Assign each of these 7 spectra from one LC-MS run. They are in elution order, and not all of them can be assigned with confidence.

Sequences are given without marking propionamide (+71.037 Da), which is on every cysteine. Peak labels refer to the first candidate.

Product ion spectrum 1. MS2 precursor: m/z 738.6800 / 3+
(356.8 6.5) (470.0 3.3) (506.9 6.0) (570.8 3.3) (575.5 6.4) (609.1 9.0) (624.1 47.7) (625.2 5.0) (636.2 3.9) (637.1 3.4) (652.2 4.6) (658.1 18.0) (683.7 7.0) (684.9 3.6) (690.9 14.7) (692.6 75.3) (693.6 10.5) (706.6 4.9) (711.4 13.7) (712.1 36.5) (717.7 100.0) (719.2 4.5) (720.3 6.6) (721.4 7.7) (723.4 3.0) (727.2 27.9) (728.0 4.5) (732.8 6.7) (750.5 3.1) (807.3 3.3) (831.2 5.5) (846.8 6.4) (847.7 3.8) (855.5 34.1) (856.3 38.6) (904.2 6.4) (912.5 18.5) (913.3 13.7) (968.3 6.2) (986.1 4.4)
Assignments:
692.6 → y14 2+
624.1 → y13 2+
712.1 → y7
855.5 → y17 2+
912.5 → y18 2+
690.9 → y20 3+
356.8 → y7 2+
575.5 → y12 2+
968.3 → b9
506.9 → y11 2+
831.2 → b8
986.1 → y19 2+
Peptide: GSVM[Oxidation]NPNDHPHGGGEGRAPVGR
Estimated confidence: 90%
Mods: oxidation on M4
Molecular formula: C89H140N34O31S
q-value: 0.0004
Taxon: Eubacterium maltosivorans
Stretches of unproven order: G1-S2, P6-D8, G12-E15, G16-R22

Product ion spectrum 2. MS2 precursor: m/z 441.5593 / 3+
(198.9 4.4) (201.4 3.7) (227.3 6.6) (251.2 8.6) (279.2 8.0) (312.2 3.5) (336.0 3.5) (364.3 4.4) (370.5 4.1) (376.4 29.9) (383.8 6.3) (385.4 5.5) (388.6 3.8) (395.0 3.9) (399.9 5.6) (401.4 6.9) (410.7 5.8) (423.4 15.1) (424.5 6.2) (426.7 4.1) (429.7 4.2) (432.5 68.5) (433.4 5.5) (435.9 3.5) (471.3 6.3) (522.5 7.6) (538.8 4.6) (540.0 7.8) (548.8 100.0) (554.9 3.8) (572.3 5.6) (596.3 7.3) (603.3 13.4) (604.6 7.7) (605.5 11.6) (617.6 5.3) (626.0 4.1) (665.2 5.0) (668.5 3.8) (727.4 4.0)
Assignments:
548.8 → y9 2+
376.4 → y6 2+
605.5 → y10 2+
251.2 → y6 3+
522.5 → y4
401.4 → b7 2+
227.3 → b2
572.3 → b5
Peptide: IITEDTKEAM[Oxidation]R
Estimated confidence: 95%
Mods: oxidation on M10
Molecular formula: C54H95N15O21S
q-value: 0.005
Taxon: Eubacterium maltosivorans
Stretches of unproven order: T3-D5, T6-K7, E8-R11

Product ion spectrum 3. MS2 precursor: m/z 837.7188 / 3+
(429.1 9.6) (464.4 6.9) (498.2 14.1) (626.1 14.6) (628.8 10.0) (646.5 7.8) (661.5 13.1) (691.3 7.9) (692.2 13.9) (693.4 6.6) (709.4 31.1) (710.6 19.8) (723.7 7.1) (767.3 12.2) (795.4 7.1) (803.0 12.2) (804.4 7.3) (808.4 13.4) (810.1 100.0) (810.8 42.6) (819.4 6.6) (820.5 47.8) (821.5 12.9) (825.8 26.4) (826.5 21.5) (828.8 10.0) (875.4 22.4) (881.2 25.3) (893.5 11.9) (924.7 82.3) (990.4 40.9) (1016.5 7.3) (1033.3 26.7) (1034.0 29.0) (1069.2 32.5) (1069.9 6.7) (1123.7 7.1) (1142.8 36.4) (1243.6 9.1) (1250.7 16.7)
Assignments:
810.1 → y15 2+
924.7 → y18 2+
990.4 → y19 2+ or b10
1142.8 → y22 2+
1069.2 → y21 2+
881.2 → y17 2+
875.4 → b9-H2O or y8-NH3
1250.7 → y11
626.1 → y11 2+
661.5 → y12 2+
893.5 → b9
429.1 → b4-NH3
1243.6 → b13-H2O
646.5 → b6-H2O
1123.7 → b22-H2O 2+
723.7 → b15 2+
795.4 → y23 3+
Peptide: QVM[Oxidation]ASMSAAPAEAPSCACGDKVTK
Estimated confidence: 90%
Mods: oxidation on M3
Molecular formula: C101H171N29O37S4
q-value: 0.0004
Taxon: Eubacterium maltosivorans
Stretches of unproven order: A4-M6, P10-E12, P14-S15, C16-K24

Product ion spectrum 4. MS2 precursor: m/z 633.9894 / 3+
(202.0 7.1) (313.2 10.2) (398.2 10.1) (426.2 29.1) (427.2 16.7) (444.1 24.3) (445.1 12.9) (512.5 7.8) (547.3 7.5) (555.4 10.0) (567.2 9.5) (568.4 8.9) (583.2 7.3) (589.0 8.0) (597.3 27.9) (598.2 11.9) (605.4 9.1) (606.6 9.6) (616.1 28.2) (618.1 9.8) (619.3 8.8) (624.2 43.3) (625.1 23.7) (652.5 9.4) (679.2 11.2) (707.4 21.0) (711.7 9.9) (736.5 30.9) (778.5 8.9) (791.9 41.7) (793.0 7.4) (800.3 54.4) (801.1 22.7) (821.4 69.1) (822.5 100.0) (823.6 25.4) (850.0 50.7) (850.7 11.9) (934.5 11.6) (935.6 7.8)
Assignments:
800.3 → y16 2+
850.0 → y17 2+
736.5 → y15 2+
597.3 → b12 2+
444.1 → b9 2+
707.4 → y7
679.2 → y14 2+
567.2 → y17 3+
778.5 → y8
512.5 → b10 2+
583.2 → b6-H2O
202.0 → b2
Peptide: SNVQDGSVVHVAPGGYSVK
Estimated confidence: 90%
Mods: none
Molecular formula: C82H130N24O28
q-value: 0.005
Taxon: Eubacterium maltosivorans
Stretches of unproven order: S1-N2, G6-V9, P13-K19

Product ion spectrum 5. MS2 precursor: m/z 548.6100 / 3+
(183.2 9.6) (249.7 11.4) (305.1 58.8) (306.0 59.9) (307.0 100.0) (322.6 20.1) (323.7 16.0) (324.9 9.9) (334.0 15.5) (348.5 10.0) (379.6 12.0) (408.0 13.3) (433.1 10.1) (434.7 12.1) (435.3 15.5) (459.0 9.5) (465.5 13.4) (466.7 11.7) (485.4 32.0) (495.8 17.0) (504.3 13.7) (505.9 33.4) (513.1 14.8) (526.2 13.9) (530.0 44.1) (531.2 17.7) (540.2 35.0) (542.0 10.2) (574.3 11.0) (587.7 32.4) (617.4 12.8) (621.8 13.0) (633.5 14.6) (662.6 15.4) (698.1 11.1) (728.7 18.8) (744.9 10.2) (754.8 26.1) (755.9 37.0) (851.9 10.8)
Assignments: no ion series assigned
Peptide: no reliable match

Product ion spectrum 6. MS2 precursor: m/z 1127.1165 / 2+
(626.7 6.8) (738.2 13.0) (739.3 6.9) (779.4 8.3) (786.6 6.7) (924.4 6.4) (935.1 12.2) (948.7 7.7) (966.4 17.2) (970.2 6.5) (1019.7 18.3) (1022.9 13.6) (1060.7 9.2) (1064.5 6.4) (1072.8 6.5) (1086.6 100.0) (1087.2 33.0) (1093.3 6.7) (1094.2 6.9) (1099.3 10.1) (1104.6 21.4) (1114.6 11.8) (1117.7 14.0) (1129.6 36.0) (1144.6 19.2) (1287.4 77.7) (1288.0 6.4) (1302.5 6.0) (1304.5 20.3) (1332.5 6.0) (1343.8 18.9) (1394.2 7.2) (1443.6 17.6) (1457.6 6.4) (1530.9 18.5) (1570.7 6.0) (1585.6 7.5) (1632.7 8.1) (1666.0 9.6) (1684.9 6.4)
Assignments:
1287.4 → y12
1443.6 → y14
966.4 → b11
1117.7 → precursor-H2O 2+
1585.6 → y16
1684.9 → y17
1332.5 → b15
Peptide: IGDLAVVAAGVPLGVQGNTNM[Oxidation]IK
Estimated confidence: 90%
Mods: oxidation on M21
Molecular formula: C98H169N27O31S
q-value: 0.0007
Taxon: Eubacterium maltosivorans
Stretches of unproven order: I1-V6, G10-V11, P12-V15, Q16-K23

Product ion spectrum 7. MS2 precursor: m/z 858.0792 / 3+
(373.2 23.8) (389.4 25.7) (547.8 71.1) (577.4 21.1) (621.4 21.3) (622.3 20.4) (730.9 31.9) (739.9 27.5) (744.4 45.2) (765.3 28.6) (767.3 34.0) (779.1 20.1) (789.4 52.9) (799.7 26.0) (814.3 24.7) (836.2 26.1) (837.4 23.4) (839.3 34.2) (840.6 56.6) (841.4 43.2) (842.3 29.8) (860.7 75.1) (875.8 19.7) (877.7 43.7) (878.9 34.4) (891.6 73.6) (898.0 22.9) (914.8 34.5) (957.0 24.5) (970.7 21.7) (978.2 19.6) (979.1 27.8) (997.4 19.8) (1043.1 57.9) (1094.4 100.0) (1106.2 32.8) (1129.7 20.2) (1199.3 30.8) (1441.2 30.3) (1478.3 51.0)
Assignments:
1094.4 → y9
547.8 → y9 2+
1043.1 → b19 2+
744.4 → b7
914.8 → y16 2+
1106.2 → y20 2+
730.9 → b14-H2O 2+
373.2 → y3
997.4 → y8
Peptide: TFLPDGLIGYNESAPAFEYNPEK
Estimated confidence: 90%
Mods: none
Molecular formula: C119H170N26O38
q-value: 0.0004
Taxon: Eubacterium maltosivorans
Stretches of unproven order: T1-L3, P4-L7, I8-A14, A16-Y19, P21-K23

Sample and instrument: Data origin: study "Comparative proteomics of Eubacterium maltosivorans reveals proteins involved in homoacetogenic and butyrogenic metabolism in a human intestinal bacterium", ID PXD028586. Species sampled: Eubacterium maltosivorans. Experimental condition: material: cells; time: late exponential phase. Proteins were proteolysed with trypsin. These are CID spectra acquired on LTQ Orbitrap. Fragment tolerance: 0.5 m/z.